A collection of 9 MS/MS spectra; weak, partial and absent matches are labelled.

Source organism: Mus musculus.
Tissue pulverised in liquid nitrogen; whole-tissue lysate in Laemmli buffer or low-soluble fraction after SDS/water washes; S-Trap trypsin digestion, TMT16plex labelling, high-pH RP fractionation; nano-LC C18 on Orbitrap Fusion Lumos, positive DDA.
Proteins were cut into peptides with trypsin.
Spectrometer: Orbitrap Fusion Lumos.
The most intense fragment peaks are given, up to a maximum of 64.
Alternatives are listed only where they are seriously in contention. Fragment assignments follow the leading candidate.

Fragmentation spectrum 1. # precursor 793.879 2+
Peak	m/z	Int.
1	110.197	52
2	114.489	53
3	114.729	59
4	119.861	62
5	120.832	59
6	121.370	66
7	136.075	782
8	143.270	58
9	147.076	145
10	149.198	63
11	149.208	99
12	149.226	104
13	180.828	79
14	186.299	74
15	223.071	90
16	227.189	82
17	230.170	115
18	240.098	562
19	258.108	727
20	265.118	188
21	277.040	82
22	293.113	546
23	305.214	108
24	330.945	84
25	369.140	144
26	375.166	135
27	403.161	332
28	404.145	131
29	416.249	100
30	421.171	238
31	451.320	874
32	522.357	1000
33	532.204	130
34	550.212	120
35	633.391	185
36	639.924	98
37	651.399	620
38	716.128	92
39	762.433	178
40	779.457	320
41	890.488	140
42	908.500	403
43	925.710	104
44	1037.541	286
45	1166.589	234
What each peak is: y1 at 451.320, y2 at 522.357, y3 at 651.399, y4 at 779.457, y5 at 908.500, y6 at 1037.541, y7 at 1166.589, b2 at 258.108, b3 at 421.171, b4 at 550.212, y3-H2O at 633.391, y4-NH3 at 762.433, y5-H2O at 890.488, b2-H2O at 240.098, b3-H2O at 403.161, b3-NH3 at 404.145, b4-H2O at 532.204, internal YE-CO at 265.118, internal YE at 293.113, Y immonium at 136.075, whole tag at 305.214
ID: EQYEEEQEAK[+304.2071] (confidence 99%)

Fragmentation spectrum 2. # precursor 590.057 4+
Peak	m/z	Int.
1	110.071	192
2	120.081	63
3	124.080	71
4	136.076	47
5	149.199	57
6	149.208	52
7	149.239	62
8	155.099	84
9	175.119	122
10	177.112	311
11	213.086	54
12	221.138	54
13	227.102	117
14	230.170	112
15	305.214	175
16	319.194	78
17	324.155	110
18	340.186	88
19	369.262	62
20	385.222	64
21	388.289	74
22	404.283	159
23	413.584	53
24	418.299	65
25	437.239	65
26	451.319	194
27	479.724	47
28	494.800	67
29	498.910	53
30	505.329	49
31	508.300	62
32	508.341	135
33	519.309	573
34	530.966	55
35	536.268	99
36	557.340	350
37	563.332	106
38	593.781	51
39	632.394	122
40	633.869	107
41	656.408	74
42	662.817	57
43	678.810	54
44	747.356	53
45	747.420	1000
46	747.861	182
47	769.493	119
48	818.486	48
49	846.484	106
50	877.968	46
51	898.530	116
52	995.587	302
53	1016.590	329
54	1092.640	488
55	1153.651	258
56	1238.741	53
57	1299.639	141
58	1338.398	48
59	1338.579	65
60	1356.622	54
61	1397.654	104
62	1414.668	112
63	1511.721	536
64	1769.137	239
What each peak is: y1 at 451.319, y2 at 508.341, y3 2+ at 319.194, y6 2+ at 479.724, y7 2+ at 536.268, y8 2+ at 593.781, y9 at 1299.639, y10 at 1414.668, y11 at 1511.721, b1 at 404.283, b2 at 519.309, b3 at 632.394, b4 at 747.420, b5 at 846.484, y11-H2O 2+ at 747.356, b8-H2O at 1153.651, internal PD at 213.086, internal PE at 227.102, whole tag at 305.214
ID: [+304.2071]-VDIDVPDLDIEGPEGK[+304.2071] with a calcium ion in place of two protons (+37.947 Da); the site is not settled (confidence 90%)

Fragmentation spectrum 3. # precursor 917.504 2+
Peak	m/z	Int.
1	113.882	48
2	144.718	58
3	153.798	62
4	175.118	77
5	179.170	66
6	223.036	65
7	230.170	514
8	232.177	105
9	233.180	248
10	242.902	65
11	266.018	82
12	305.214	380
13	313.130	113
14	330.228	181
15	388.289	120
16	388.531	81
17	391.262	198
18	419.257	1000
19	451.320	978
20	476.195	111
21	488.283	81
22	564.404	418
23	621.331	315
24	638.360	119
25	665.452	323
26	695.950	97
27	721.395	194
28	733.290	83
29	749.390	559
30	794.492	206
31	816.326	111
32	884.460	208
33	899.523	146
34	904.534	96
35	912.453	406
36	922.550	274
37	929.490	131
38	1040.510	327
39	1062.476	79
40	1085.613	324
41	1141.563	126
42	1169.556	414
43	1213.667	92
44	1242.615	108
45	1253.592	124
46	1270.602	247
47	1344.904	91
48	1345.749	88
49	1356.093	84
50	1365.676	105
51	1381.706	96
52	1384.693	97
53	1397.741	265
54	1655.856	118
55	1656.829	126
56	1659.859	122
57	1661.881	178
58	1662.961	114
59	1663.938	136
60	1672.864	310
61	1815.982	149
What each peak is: y1 at 451.320, y2 at 564.404, y3 at 665.452, y4 at 794.492, y5 at 922.550, y6 at 1085.613, y7 at 1213.667, b1 at 419.257, b2 at 621.331, b3 at 749.390, b4 at 912.453, b5 at 1040.510, b6 at 1169.556, b7 at 1270.602, y5-H2O at 904.534, y8-H2O at 1397.741, b8-H2O at 1365.676, a1 at 391.262, a3 at 721.395, a4 at 884.460, a6 at 1141.563, whole tag at 305.214
ID: [+304.2071]-NW[+15.9949]QYQETIK[+304.2071] (confidence 90%)

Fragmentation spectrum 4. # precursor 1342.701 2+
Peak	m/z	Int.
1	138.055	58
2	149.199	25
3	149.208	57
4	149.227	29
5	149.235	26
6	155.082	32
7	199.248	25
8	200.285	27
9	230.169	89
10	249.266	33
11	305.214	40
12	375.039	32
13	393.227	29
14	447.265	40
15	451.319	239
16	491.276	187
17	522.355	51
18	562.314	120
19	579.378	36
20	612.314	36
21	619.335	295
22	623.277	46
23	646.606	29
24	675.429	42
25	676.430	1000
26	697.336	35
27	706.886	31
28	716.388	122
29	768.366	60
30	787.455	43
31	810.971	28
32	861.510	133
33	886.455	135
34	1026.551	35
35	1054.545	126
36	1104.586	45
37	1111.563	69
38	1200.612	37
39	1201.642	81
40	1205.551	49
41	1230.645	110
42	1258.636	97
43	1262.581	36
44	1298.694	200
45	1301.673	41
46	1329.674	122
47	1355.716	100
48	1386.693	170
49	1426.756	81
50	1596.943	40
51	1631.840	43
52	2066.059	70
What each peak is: y1 at 451.319, y2 at 522.355, y3 at 579.378, y4 at 676.430, y6 at 861.510, y9 at 1104.586, y10 at 1201.642, y11 at 1298.694, y12 at 1355.716, y13 at 1426.756, y20 at 2066.059, b2 at 491.276, b3 at 562.314, b4 at 619.335, b5 at 716.388, b7 at 886.455, b9 at 1054.545, b10 at 1111.563, b11 at 1258.636, b12 at 1329.674, b13 at 1386.693, y5-NH3 at 787.455, a9 at 1026.551, a11 at 1230.645, a12 at 1301.673, internal GP at 155.082, whole tag at 305.214
ID: [+304.2071]-GEAGPP[+15.9949]GPAGFAGPPGADGQPGAK[+304.2071] (confidence 75%); else other (confidence 25%)

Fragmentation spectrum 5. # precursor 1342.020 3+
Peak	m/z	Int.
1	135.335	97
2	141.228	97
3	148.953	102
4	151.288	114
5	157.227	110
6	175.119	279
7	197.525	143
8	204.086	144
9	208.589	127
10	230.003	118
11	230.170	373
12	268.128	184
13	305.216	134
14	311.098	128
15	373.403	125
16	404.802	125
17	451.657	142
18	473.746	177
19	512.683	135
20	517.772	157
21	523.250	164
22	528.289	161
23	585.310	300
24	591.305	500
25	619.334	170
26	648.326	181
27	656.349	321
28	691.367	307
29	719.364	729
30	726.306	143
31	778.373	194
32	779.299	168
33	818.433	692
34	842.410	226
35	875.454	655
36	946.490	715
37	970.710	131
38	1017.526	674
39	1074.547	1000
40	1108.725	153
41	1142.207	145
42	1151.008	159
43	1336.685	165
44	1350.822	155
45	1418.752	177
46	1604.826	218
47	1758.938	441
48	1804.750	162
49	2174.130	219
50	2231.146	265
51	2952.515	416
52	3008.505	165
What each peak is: y1 at 175.119, y5 at 528.289, y6 at 585.310, y7 at 656.349, y9 at 842.410, b3 at 591.305, b4 at 648.326, b5 at 719.364, b6 at 818.433, b7 at 875.454, b8 at 946.490, b9 at 1017.526, b10 at 1074.547, a5 at 691.367, internal P[+15.9949]GP at 268.128, internal P[+15.9949]GPTGP at 523.250, whole tag at 305.216
ID: [+304.2071]-GNDGAVGAAGP[+15.9949]P[+15.9949]GPTGPTGPP[+15.9949]GFP[+15.9949]GAVGAK[+304.2071]GEAGPQGAR (confidence 10%); else [+304.2071]-GNDGAVGAAGPP[+15.9949]GP[+15.9949]TGPTGPP[+15.9949]GFP[+15.9949]GAVGAK[+304.2071]GEAGPQGAR (confidence 10%); else [+304.2071]-GNDGAVGAAGPP[+15.9949]GPTGP[+15.9949]TGPP[+15.9949]GFP[+15.9949]GAVGAK[+304.2071]GEAGPQGAR (confidence 5%); else [+304.2071]-GNDGAVGAAGPP[+15.9949]GPTGPTGP[+15.9949]P[+15.9949]GFP[+15.9949]GAVGAK[+304.2071]GEAGPQGAR (confidence 5%); else other (confidence 70%)
The fragments leave the site open.

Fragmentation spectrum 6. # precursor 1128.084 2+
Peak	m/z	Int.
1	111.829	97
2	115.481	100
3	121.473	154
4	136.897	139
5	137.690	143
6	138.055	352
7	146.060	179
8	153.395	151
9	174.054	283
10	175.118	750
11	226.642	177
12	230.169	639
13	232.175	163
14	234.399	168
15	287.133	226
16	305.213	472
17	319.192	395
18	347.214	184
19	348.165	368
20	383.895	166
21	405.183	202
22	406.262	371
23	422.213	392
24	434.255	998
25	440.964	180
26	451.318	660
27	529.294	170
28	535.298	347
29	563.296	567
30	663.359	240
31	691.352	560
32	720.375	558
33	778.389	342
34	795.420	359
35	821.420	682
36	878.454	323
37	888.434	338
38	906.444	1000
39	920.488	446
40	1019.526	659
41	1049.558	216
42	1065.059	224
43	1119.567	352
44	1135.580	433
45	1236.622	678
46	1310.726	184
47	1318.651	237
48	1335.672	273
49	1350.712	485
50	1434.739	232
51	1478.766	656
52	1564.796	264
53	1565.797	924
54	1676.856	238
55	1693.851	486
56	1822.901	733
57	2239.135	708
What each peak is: y1 at 175.118, y3 at 422.213, y4 at 535.298, y5 at 663.359, y6 at 720.375, y7 at 821.420, y8 at 920.488, y10 at 1135.580, y11 at 1236.622, y14 at 1564.796, b1 at 434.255, b2 at 563.296, b3 at 691.352, b4 at 778.389, b5 at 906.444, b6 at 1019.526, b9 at 1335.672, b10 at 1434.739, y2-NH3 at 348.165, y3-NH3 at 405.183, b5-H2O at 888.434, b9-NH3 at 1318.651, a1 at 406.262, a5 at 878.454, p-NH3 2+ at 1119.567, internal TGQ at 287.133, whole tag at 305.213
ID: [+304.2071]-EEQSQITSQVTGQIGW[+3.9949]R (confidence 90%)

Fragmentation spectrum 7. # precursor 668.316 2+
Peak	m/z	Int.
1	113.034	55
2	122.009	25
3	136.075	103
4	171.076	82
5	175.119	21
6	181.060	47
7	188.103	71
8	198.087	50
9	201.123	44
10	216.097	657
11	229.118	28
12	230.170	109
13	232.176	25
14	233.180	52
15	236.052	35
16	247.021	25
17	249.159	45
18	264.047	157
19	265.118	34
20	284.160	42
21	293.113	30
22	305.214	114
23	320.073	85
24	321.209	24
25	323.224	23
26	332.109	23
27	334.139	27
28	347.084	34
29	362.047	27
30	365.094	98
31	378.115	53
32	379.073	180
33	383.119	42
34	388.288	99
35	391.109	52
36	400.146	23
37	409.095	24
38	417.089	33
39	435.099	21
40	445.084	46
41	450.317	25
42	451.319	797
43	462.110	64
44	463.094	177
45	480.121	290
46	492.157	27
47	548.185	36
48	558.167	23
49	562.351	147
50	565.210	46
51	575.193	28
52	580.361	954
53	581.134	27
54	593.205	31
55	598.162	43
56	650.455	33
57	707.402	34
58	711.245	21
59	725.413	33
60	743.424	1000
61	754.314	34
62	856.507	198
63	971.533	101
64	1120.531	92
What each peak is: y1 at 451.319, y2 at 580.361, y3 at 743.424, y4 at 856.507, y5 at 971.533, y6 at 1120.531, b2 at 216.097, b3 at 365.094, b4 at 480.121, b5 at 593.205, y2-H2O at 562.351, y3-H2O at 725.413, b2-H2O at 198.087, b3-H2O at 347.084, b4-H2O at 462.110, b4-NH3 at 463.094, b5-H2O at 575.193, a2 at 188.103, a5 at 565.210, internal DL-CO at 201.123, internal DL at 229.118, internal NC[+45.9877]-CO at 236.052, internal NC[+45.9877] at 264.047, internal YE-CO at 265.118, internal YE at 293.113, internal C[+45.9877]DL at 378.115, internal NC[+45.9877]D at 379.073, internal NC[+45.9877]DL at 492.157, Y immonium at 136.075, whole tag at 305.214
ID: TNC[+45.9877]DLYEK[+304.2071] (confidence 90%)

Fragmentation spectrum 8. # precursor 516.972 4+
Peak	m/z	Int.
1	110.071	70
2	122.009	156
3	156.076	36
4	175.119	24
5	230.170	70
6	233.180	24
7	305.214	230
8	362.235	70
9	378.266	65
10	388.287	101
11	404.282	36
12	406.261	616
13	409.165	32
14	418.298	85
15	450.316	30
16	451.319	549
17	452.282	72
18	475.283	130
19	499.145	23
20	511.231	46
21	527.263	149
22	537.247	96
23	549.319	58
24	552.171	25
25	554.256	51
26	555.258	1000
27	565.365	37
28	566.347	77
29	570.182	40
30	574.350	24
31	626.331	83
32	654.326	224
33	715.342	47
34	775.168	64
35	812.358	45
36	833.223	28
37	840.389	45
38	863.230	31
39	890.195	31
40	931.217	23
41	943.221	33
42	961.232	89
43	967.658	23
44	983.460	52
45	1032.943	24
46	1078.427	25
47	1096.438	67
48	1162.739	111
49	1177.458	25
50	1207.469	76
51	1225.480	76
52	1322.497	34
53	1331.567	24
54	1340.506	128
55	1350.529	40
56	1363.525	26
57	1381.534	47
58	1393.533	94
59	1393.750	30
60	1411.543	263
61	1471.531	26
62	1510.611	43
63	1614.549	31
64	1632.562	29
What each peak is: y1 at 451.319, y2 at 566.347, y3 at 715.342, y8 at 1225.480, y9 at 1340.506, y10 at 1411.543, y11 at 1510.611, b1 at 406.261, b2 at 555.258, b3 at 654.326, b5 at 840.389, b10 at 1350.529, b12 at 1614.549, y2-NH3 at 549.319, y4-NH3 at 812.358, y8-H2O at 1207.469, y9-H2O at 1322.497, y10-H2O at 1393.533, b2-H2O at 537.247, a1 at 378.266, a2 at 527.263, a3 at 626.331, whole tag at 305.214
ID: [+304.2071]-TC[+45.9877]VADESAANC[+45.9877]DK[+304.2071] with a calcium ion in place of two protons (+37.947 Da) (unlocalised) (confidence 40%); else other (confidence 60%)

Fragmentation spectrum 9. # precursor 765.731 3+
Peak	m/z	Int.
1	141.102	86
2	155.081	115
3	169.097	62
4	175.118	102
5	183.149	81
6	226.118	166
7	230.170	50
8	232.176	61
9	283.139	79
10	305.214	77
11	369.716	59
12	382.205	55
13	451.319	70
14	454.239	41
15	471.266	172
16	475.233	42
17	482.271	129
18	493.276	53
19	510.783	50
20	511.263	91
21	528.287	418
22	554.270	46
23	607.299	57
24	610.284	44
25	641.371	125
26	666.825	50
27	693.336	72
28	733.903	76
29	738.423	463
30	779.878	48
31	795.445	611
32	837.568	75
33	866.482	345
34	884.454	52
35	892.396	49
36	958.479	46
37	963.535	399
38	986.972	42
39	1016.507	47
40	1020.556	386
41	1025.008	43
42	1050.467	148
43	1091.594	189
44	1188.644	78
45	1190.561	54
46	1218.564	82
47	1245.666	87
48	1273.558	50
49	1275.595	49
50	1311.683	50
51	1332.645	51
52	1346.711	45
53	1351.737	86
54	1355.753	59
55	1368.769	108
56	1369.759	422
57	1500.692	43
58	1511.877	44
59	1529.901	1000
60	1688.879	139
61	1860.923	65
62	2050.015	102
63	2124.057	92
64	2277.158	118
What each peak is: no ion series assigned
ID: no reliable match